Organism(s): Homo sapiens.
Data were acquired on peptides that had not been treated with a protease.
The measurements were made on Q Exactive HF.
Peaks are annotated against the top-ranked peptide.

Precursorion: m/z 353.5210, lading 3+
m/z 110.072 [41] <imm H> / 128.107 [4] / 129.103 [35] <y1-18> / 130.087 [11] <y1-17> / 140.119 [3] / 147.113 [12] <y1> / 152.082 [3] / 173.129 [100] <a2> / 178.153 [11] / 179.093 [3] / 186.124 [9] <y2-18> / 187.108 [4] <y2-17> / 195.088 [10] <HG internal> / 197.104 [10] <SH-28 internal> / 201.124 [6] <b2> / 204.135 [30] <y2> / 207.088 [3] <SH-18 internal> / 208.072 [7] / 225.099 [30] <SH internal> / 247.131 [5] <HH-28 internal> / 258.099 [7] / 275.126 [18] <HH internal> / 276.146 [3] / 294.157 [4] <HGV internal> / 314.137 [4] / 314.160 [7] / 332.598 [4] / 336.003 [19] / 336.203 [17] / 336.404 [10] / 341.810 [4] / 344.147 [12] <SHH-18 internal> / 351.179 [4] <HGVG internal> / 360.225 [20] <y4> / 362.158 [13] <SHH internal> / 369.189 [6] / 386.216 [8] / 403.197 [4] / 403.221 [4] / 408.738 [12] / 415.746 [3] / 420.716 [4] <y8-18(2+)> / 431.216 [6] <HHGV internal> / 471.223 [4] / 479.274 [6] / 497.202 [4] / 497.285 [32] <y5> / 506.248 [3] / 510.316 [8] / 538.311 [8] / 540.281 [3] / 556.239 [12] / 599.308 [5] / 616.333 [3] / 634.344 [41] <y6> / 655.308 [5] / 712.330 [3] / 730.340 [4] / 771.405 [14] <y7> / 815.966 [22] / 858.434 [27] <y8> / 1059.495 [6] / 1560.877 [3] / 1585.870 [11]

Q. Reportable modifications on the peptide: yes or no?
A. No, none to report.

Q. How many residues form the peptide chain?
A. Length: 10 residues.

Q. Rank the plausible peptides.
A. SLSHHHGVGK
Match probability: 0.99

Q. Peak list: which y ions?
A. y1, y2, y4, y5, y6, y7 and y8.

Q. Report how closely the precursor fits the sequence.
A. We calculate m/z 353.5212, so the error is -0.5 ppm.